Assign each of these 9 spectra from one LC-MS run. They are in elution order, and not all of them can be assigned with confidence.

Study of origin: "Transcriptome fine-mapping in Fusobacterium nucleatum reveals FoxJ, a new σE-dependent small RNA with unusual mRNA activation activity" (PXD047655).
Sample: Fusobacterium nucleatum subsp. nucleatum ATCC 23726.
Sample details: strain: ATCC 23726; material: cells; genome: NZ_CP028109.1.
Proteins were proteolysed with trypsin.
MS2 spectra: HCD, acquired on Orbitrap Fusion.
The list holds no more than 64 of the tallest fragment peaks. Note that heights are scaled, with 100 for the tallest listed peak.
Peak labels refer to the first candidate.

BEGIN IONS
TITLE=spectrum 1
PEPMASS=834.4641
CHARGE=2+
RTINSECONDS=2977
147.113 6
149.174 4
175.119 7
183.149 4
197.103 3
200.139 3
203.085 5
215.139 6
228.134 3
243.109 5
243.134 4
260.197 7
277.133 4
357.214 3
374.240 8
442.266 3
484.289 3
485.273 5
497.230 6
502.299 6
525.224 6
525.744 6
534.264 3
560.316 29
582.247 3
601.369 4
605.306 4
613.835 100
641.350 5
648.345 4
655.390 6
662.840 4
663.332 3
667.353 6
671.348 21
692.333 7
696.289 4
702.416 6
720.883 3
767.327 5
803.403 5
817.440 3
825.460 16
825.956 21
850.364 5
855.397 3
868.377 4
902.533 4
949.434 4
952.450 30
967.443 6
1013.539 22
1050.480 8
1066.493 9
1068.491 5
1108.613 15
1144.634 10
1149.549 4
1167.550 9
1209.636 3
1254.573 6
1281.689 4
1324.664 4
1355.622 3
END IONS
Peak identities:
  175.12 y1 +R
  560.32 y5
  803.40 y8 +GAD
  1013.54 y10 +PI
  613.84 y12(2+) +GR
  671.35 y13(2+) +N(deam)
  720.88 y14(2+) +V
  442.27 b4
  655.39 b6 +GR
  1108.61 b11
  1209.64 y12-NH3
  1324.66 y13-NH3
  662.84 y13-NH3(2+)
  825.46 precursor-H2O(2+)
  825.96 precursor-NH3(2+)
  200.14 internal-LN-CO
  228.13 internal-LN
Likeliest peptide: KVVN(deam)GRPIGADALNSR
Certainty: 0.90
Intensity explained: 50%
Protein match: Oxidoreductase, 2-nitropropane dioxygenase family protein (HMPREF0397_0307, D5RAS2)
Protein positions: 61-76
Neutral mass: 1666.914 Da

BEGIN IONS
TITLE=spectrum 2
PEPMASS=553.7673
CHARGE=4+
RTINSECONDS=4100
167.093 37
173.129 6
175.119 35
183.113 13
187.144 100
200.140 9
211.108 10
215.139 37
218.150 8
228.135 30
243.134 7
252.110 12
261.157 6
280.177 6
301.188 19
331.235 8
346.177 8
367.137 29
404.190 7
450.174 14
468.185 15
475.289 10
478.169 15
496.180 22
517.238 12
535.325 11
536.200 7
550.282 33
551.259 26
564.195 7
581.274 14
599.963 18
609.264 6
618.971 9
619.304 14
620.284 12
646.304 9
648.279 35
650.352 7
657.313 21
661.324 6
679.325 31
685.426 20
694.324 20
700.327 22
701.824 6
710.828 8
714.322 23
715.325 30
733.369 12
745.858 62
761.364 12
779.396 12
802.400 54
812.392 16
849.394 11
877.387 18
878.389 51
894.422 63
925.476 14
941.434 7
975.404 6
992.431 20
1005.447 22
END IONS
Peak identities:
  175.12 y1 +R
  550.28 y4 +PFM
  679.33 y5 +E
  1005.45 y8 +PND
  581.27 y9(2+) +R
  745.86 y12(2+) +TVE
  802.40 y13(2+) +I
  599.96 y14(3+) +H(cam)
  618.97 y15(3+) +G
  657.31 y16(3+) +D
  700.33 y17(3+) +E
  243.13 b2 +LE
  609.26 b5 +DGH(cam)
  215.14 a2
  367.14 internal-DGH(cam)
  496.18 internal-EDGH(cam)
  619.30 y15(3+) M+1
Likeliest peptide: LEDGH(cam)ITVERPNDEPFMR
Certainty: 0.70
Neutral mass: 2211.040 Da

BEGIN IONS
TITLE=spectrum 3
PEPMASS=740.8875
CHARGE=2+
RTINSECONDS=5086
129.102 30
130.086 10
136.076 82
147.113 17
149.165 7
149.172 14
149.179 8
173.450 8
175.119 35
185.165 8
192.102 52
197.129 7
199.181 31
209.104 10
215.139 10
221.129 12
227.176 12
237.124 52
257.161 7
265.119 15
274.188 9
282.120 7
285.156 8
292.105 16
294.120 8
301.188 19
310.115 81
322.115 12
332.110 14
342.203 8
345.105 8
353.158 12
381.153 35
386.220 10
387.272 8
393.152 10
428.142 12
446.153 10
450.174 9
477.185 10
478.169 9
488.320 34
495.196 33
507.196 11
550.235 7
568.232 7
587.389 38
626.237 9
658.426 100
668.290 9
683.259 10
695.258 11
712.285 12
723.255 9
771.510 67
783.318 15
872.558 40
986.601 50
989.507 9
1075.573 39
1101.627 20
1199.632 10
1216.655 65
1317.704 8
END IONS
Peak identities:
  175.12 y1 +R
  274.19 y2 +V
  387.27 y3 +L
  488.32 y4 +T
  587.39 y5 +V
  658.43 y6 +A
  771.51 y7 +L
  872.56 y8 +T
  986.60 y9 +N
  1101.63 y10 +D
  1216.66 y11 +N(deam)
  1317.70 y12 +T
  265.12 b2 +YT
  257.16 y2-NH3
  1199.63 y11-NH3
  237.12 a2
  197.13 internal-TL-H2O
  215.14 internal-TL
  332.11 internal-TN(deam)D
  345.11 internal-N(deam)DN
  446.15 internal-TN(deam)DN
  136.08 imm. Y
Likeliest peptide: YTN(deam)DNTLAVTLVR
Certainty: 0.90
Intensity explained: 51%
Protein match: DAK2 domain fusion protein YloV (degV, D5REZ9)
Protein positions: 506-518
Neutral mass: 1479.760 Da

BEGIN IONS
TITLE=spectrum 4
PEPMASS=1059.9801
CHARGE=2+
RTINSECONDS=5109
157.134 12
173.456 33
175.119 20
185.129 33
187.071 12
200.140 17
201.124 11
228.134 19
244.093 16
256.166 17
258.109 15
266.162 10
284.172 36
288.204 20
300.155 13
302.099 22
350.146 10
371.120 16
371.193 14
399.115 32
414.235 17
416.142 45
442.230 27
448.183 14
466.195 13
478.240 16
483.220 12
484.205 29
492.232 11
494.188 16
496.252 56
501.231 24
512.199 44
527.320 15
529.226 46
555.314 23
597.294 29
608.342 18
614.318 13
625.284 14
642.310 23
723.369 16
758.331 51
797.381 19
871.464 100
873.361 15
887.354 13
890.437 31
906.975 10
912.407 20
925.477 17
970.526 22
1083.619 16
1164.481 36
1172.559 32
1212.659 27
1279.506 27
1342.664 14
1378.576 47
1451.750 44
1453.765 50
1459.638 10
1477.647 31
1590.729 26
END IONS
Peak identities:
  492.23 y4
  758.33 y6 +HE
  873.36 y7 +D
  1164.48 y10 +SGF
  1279.51 y11 +D
  1378.58 y12 +V
  1477.65 y13 +V
  1590.73 y14 +L
  302.10 b3 +N(deam)GE
  416.14 b4 +N
  529.23 b5 +I
  642.31 b6 +L
  1459.64 y13-H2O
  399.12 b4-NH3
  512.20 b5-NH3
  625.28 b6-NH3
  723.37 b7-H2O
  501.23 a5
  614.32 a6
Likeliest peptide: N(deam)GENILVVDSGFDHEESEK
Certainty: 0.85
Intensity explained: 34%
Protein match: Metallo-beta-lactamase domain protein (HMPREF0397_1738, D5REV3)
Protein positions: 31-49
Neutral mass: 2117.946 Da

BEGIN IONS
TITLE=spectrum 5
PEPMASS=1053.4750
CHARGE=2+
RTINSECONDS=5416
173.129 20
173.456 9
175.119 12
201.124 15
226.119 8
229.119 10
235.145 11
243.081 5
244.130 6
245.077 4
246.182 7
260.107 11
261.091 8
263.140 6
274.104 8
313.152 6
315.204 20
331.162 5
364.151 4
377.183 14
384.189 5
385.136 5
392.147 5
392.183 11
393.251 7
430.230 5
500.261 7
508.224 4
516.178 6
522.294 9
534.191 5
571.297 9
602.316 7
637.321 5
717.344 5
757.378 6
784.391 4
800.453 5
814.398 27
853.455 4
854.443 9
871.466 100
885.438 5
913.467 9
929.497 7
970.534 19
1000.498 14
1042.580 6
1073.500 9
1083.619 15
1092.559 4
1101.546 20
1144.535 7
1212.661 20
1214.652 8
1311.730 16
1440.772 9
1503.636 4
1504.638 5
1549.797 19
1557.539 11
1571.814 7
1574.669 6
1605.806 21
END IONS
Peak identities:
  246.18 y2 +VK
  393.25 y3 +F
  522.29 y4 +E
  637.32 y5 +D
  784.39 y6 +F
  885.44 y7 +T
  1073.50 y9 +GM
  1144.54 y10 +A
  1503.64 y13 +DDE
  1574.67 y14 +A
  201.12 b2 +SI
  602.32 b6
  717.34 b7 +D
  173.13 a2
  1504.64 y13 M+1
Likeliest peptide: SISDKADDEAGMTFDEFVK with an M+1 precursor
Certainty: 0.99
Intensity explained: 17%
Protein match: adenosylhomocysteine nucleosidase (mtnN, D5RA59)
Protein positions: 197-215
Neutral mass: 2104.935 Da (M+1 peak)

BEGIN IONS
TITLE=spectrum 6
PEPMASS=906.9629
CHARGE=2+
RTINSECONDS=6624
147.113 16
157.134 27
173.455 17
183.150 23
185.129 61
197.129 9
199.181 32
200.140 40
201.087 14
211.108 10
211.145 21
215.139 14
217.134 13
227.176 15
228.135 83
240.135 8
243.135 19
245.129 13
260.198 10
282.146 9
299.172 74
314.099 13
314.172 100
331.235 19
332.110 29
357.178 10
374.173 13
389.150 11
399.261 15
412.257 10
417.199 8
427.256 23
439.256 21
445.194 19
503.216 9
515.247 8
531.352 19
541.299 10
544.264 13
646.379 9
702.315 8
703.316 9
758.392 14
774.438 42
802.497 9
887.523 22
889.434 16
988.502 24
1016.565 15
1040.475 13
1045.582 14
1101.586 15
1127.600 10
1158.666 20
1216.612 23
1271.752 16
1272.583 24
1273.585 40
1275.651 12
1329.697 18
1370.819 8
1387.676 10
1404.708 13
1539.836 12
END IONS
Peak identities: none made
Likeliest peptide: unknown
Neutral mass: 1811.911 Da

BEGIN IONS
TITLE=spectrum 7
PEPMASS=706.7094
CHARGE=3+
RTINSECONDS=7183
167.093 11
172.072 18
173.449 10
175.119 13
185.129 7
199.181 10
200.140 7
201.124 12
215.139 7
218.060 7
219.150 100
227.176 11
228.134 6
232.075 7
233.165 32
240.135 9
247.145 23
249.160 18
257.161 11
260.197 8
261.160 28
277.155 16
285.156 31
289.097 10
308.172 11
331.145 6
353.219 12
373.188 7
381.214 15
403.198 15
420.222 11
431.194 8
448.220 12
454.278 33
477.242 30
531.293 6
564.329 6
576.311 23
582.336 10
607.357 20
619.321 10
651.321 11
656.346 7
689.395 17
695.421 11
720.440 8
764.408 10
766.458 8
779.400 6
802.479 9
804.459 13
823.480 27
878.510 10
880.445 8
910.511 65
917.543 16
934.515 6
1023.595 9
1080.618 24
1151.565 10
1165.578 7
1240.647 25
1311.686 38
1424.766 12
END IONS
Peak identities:
  260.20 y2 +LK
  454.28 y3 +H(cam)
  582.34 y4 +Q
  695.42 y5 +L
  766.46 y6 +A
  823.48 y7 +G
  910.51 y8 +S
  1023.60 y9 +I
  1080.62 y10 +G
  1240.65 y11 +C(cam)
  1311.69 y12 +A
  656.35 y12(2+)
  1424.77 y13 +I
  247.15 b2 +FV
  531.29 b5 +GNL
  564.33 y4-H2O
  219.15 a2
  172.07 internal-GN
  185.13 internal-IA
  200.14 internal-NL-CO
  201.12 internal-IS
  218.06 internal-C(cam)G
  228.13 internal-NL
  232.08 internal-AC(cam)
  249.16 internal-LY-CO
  277.16 internal-LY
  285.16 internal-GNL
  289.10 internal-AC(cam)G
  308.17 internal-H(cam)L
  331.15 internal-C(cam)GI
  448.22 internal-GNLY
Likeliest peptide: FVGNLYIAC(cam)GISGALQH(cam)LK
Certainty: 0.90
Intensity explained: 58%
Protein match: Rubredoxin (bcd, D5RDA0)
Protein positions: 498-516
Neutral mass: 2117.106 Da

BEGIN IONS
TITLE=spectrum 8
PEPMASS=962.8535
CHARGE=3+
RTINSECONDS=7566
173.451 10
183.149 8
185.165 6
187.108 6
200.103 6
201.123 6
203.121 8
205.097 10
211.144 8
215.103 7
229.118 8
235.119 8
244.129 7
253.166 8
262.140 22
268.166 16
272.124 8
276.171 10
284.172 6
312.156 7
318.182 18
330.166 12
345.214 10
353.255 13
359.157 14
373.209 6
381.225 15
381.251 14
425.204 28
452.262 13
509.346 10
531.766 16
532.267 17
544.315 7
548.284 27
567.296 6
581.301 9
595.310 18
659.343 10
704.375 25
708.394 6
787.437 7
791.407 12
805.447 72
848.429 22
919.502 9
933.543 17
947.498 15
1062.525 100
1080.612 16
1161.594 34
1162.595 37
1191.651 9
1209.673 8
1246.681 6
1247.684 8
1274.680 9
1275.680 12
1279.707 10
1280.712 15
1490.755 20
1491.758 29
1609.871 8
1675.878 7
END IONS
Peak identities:
  262.14 y2 +DK
  1209.67 y10
  229.12 b2 +ID
  1191.65 b20(2+)
  244.13 y2-H2O
  548.28 b10-H2O(2+)
  201.12 a2
Likeliest peptide: IDINERTLSARLM(ox)FHLQTILLEDK with an M+1 precursor
Certainty: 0.20
Runners-up: ATDAFVSVVGKSITHTNAIKNAIENGAR with an M+2 precursor, probability 0.15
The evidence is split between these peptides.
Neutral mass: 2885.539 Da (M+1 peak)

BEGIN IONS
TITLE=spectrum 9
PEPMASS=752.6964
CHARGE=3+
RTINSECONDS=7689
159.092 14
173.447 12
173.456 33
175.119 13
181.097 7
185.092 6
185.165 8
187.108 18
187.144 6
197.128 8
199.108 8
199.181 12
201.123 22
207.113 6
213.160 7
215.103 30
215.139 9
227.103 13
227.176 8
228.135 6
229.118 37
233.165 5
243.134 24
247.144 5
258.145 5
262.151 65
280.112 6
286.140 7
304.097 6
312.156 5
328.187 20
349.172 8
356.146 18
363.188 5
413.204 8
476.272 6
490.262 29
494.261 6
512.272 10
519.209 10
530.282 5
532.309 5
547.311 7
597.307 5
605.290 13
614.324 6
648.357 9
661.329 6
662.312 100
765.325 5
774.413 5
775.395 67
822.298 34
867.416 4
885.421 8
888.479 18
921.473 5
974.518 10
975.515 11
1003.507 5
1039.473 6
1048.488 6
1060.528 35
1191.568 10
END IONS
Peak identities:
  175.12 y1 +R
  262.15 y2 +S
  490.26 y4 +LN(deam)
  605.29 y5 +D
  662.31 y6 +G
  775.40 y7 +I
  888.48 y8 +I
  1003.51 y9 +D
  1060.53 y10 +G
  229.12 b2 +VE
  328.19 b3 +V
  530.28 b5 +TT
  885.42 b8 +PEE
  1048.49 b9 +Y
  512.27 b5-H2O
  867.42 b8-H2O
  201.12 a2
  181.10 internal-TP-H2O
  199.11 internal-TP
  199.18 internal-II-CO
  227.10 internal-PE
  227.18 internal-II
  286.14 internal-GDI
  356.15 internal-PEE
  519.21 internal-PEEY
Likeliest peptide: VEVTTPEEYM(ox)GDIIGDLN(deam)SR with an M+1 precursor
Certainty: 0.90
Intensity explained: 59%
Protein match: Elongation factor G (fusA, Q8R602)
Protein positions: 608-627
Neutral mass: 2255.067 Da (M+1 peak)